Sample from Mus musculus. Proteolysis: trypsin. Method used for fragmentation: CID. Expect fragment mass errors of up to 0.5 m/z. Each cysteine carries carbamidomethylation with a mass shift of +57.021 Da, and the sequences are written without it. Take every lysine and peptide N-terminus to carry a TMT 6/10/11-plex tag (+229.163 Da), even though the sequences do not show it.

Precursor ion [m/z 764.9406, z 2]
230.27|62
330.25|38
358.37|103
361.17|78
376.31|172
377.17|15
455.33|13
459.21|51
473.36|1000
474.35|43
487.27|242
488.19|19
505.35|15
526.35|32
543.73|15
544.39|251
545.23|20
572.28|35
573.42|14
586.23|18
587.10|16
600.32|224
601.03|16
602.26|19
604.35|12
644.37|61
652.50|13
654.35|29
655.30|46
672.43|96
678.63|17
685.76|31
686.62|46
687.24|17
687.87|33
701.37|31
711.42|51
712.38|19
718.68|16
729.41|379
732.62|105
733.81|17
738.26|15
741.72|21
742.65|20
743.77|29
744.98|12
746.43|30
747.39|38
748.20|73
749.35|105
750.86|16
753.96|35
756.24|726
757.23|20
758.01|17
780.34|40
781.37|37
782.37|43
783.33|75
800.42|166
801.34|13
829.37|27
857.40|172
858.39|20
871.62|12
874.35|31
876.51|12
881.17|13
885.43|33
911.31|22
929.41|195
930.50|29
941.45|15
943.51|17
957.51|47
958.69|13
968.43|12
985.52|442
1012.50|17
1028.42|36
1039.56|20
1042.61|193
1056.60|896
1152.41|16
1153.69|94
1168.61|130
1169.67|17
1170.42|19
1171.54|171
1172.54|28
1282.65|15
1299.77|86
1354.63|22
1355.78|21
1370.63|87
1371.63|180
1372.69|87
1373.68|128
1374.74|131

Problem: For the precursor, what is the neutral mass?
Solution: A neutral mass of 1527.867 Da follows from (m/z − 1.00728) × 2.

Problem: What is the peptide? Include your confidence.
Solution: QEIEQQAPK
ID confidence: 99%
Runners-up: none

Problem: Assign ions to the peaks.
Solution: 473.36 (y2), 1056.60 (b7), 756.24 (p-H2O²⁺), 985.52 (b6), 729.41 (b4), 544.39 (y3), 487.27 (b2), 600.32 (b3), 929.41 (y6), 1042.61 (y7), 376.31 (y1), 857.40 (b5), 1171.54 (y8), 800.42 (y5), 358.37 (b1 or y1-H2O), 672.43 (y4), 1153.69 (b8 or y8-H2O), 459.21 (a2), 711.42 (b4-H2O), 957.51 (a6), 474.35 (y2 M+1), 330.25 (a1), 572.28 (a3), 526.35 (y3-H2O), 701.37 (a4), 930.50 (y6 M+1), 1172.54 (y8 M+1), 829.37 (a5), 858.39 (b5 M+1), 545.23 (y3 M+1), 488.19 (b2 M+1), 377.17 (y1 M+1), 801.34 (y5 M+1)

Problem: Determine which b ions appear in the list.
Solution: b2, b3, b4, b5, b6 and b7.

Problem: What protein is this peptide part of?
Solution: Dystonin (Dst, Q91ZU6), residues 4715 to 4723.